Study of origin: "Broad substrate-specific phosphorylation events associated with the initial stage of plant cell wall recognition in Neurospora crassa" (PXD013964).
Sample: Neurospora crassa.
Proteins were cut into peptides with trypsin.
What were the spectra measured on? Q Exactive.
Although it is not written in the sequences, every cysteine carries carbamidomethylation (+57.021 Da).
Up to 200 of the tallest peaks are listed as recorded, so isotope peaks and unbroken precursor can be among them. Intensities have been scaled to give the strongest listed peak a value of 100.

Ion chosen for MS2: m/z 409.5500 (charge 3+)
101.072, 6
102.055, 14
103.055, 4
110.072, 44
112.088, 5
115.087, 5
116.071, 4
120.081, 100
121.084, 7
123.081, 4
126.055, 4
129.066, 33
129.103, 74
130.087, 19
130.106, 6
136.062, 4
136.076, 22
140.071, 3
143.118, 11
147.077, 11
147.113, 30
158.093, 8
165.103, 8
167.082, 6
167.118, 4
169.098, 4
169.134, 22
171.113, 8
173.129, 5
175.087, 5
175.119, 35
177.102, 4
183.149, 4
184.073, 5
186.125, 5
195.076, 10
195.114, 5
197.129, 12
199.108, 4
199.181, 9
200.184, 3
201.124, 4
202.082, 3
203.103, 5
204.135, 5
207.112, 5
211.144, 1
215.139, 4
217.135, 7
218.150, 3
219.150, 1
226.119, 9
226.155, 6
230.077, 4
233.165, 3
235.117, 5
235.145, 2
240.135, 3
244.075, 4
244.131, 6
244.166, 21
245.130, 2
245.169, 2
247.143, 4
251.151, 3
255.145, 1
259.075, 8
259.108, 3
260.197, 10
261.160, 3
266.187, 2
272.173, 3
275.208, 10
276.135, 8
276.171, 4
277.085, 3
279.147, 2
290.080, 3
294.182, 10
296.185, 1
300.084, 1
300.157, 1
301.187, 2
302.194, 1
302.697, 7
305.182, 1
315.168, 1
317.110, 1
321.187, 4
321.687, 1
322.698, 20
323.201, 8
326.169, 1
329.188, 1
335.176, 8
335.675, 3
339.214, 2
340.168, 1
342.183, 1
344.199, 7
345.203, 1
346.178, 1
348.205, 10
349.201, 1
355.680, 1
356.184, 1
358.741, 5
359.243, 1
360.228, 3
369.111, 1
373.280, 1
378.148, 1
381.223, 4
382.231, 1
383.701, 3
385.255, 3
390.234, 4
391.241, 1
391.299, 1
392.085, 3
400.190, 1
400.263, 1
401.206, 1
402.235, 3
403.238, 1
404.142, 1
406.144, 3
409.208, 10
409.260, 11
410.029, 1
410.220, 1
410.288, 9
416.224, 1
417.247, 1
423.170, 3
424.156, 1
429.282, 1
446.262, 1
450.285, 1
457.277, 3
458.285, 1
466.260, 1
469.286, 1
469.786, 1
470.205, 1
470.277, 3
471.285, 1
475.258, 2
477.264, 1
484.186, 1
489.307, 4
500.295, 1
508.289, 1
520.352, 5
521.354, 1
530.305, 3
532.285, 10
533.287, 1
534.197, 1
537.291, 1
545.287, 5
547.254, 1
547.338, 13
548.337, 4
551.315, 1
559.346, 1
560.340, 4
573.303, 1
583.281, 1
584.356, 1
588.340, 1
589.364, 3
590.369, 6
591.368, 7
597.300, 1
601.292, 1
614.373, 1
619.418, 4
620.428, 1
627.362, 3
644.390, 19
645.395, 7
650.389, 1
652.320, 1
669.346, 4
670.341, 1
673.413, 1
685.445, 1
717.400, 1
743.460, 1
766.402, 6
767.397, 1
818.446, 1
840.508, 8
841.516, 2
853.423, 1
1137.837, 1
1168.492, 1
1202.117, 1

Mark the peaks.
* 175.119 = y1
* 450.285 = y3
* 547.338 = y4
* 644.390 = y5
* 322.698 = y5^2
* 743.460 = y6
* 840.508 = y7
* 469.286 = y8^2
* 290.080 = b2
* 484.186 = b4
* 158.093 = y1-NH3
* 217.135 = y3-NH3^2
* 530.305 = y4-NH3
* 627.362 = y5-NH3
* 102.055 = a1
* 294.182 = internal PPV
* 342.183 = internal PPF
* 470.277 = internal PPFK
* 112.088 = immonium R-NH3
* 120.081 = immonium F
* 121.084 = immonium F+i
* 323.201 = y5^2+i
* 469.786 = y8^2+i
* 471.285 = internal PPFK+i
* 548.337 = y4+i
* 645.395 = y5+i
* 841.516 = y7+i

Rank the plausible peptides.
ECPPVPPFKR
Conf.: 99%

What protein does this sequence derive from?
Succinate dehydrogenase [ubiquinone] flavoprotein subunit, mitochondrial (tca-12, A7UWT5), residues 637 to 646.

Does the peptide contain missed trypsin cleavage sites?
Missed cleavage count: 1; located after K9.

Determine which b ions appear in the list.
b2 and b4.